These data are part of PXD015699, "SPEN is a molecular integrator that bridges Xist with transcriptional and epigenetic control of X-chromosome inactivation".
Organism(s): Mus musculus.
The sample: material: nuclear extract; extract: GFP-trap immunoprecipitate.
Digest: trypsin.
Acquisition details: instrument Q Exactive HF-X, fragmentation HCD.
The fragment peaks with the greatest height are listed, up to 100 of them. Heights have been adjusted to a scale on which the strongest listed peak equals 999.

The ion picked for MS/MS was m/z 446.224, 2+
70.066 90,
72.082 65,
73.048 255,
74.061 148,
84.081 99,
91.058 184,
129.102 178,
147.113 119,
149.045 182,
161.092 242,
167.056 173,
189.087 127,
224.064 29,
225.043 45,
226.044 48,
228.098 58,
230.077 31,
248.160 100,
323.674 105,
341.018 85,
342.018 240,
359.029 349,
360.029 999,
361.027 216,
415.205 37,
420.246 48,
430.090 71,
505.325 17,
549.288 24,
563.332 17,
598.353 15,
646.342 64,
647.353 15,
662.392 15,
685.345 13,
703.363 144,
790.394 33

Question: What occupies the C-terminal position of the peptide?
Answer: K, lysine.

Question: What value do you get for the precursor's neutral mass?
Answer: Multiplying (m/z − 1.00728) by 2 gives a neutral mass of 890.433 Da.

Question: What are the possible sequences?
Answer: TSGPESSVK
Estimated probability: 0.99

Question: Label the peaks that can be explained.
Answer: 161.09 [a2] | 129.10 [y1-H2O] | 74.06 [a1] | 703.36 [y7] | 189.09 [b2] | 147.11 [y1] | 323.67 [y6²⁺] | 84.08 [K-NH3 immonium] | 70.07 [P immonium] | 72.08 [V immonium] | 646.34 [y6] | 228.10 [b3-H2O] | 420.25 [y4] | 790.39 [y8] | 549.29 [y5]